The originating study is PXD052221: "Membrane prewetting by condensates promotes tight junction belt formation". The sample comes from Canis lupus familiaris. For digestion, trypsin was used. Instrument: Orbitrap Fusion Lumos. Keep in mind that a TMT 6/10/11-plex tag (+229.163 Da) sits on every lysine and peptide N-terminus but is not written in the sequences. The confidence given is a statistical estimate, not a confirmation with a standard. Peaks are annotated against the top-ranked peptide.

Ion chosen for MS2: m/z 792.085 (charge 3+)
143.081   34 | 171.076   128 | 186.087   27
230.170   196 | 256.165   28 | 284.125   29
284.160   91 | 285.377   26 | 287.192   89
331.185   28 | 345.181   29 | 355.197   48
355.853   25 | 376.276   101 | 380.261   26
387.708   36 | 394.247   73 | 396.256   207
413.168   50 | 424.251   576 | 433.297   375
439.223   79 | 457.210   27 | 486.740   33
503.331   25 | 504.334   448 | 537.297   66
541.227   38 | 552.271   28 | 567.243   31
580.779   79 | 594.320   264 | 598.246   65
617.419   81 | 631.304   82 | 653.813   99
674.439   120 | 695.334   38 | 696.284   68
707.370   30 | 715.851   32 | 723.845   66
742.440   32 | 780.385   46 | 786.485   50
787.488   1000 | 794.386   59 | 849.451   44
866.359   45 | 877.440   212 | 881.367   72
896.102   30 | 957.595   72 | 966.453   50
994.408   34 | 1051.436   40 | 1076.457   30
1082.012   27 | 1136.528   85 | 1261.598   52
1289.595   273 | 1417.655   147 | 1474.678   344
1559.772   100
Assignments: 376.276 = y1 +K, 433.297 = y2 +G, 504.334 = y3 +A, 617.419 = y4 +L, 674.439 = y5 +G, 787.488 = y6 +P(ox), 394.247 = y6²⁺, 957.595 = y8 +GL, 287.192 = b1 +G, 424.251 = b2 +H, 537.297 = b3 +P(ox), 594.320 = b4 +G, 707.370 = b5 +P(ox), 877.440 = b7 +P(ox)G, 439.223 = b7²⁺, 552.271 = b9²⁺ +P(ox)P(ox), 580.779 = b10²⁺ +G, 1289.595 = b11 +E, 1417.655 = b12 +Q, 1474.678 = b13 +G, 794.386 = b14²⁺ +L, 345.181 = b5-H2O²⁺, 486.740 = b8-H2O²⁺, 396.256 = a2, 1261.598 = a11, 143.081 = internal P(ox)G-CO, 171.076 = internal P(ox)G, 186.087 = internal QG, 284.125 = internal P(ox)GP(ox), 284.160 = internal GLP(ox), 355.197 = internal P(ox)GLA, 413.168 = internal P(ox)P(ox)GE, 541.227 = internal P(ox)P(ox)GEQ, 567.243 = internal P(ox)GP(ox)P(ox)GP(ox), 598.246 = internal P(ox)P(ox)GEQG, 230.170 = cleaved tag
Putative IDs:
- GHP(ox)GP(ox)P(ox)GP(ox)P(ox)GEQGLP(ox)GLAGK | 75%
- anything else | 25%